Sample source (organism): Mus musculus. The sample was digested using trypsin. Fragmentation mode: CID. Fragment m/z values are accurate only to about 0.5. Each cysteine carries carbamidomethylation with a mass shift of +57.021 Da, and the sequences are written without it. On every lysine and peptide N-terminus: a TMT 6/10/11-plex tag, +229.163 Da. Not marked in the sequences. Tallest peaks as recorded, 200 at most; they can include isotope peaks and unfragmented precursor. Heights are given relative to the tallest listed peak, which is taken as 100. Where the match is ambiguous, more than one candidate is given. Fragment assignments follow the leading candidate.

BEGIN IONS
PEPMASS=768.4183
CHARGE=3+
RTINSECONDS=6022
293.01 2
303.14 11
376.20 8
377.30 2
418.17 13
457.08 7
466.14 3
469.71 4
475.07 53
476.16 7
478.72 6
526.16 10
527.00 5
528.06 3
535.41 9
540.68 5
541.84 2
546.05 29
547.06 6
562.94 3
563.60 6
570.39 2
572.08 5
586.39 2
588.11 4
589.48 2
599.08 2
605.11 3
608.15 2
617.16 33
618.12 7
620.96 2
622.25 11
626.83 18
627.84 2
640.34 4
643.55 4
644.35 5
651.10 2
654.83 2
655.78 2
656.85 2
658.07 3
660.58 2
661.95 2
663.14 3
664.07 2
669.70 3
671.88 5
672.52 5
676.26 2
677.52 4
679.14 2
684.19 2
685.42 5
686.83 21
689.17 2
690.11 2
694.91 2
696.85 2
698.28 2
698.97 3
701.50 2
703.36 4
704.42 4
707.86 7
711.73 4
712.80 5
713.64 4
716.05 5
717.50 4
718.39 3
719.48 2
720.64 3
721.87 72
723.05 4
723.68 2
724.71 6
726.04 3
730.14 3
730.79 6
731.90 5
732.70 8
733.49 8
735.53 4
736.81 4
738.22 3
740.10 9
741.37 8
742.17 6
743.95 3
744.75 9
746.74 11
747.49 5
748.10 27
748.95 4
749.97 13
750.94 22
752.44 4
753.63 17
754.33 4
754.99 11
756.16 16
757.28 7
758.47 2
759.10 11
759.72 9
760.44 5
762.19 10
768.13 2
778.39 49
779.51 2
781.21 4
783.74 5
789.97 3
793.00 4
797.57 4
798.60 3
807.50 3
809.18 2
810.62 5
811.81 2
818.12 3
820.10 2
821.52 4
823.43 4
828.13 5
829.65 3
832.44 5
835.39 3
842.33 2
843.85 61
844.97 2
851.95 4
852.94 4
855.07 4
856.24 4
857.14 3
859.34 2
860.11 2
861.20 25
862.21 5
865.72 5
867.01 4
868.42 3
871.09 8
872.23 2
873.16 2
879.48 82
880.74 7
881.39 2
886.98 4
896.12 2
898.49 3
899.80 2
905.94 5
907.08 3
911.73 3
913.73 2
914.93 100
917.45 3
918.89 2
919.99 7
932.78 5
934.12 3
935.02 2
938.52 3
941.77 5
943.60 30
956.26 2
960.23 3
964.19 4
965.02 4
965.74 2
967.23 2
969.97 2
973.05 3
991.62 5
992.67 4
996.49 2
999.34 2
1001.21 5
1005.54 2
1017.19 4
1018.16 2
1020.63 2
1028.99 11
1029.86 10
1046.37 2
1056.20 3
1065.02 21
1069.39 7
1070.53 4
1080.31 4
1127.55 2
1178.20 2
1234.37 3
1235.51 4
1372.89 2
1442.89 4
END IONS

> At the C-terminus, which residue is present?
That is arginine (R).

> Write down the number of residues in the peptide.
21 residues.

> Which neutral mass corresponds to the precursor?
Multiplying (m/z − 1.00728) by 3 gives a neutral mass of 2302.233 Da.

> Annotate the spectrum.
y3 303.14 | y4 418.17 | y5 475.07 | y6 546.05 | y7 617.16 | y8 748.10 | y9 861.20 | y13 1234.37 | b4 640.34 | b5 741.37 | b8^2+ 535.41 | b12^2+ 721.87 | b13^2+ 778.39 | b14^2+ 843.85 | b15^2+ 879.48 | b16^2+ 914.93 | b17^2+ 943.60 | b20^2+ 1065.02 | b4-H2O 622.25 | y5 isotope 476.16 | y6 isotope 547.06 | y7 isotope 618.12 | y8 isotope 748.95 | y9 isotope 862.21

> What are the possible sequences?
ALLLTNTLGCGVLMAAGDGAR
Chance of being right: 0.99
Competing matches: none in contention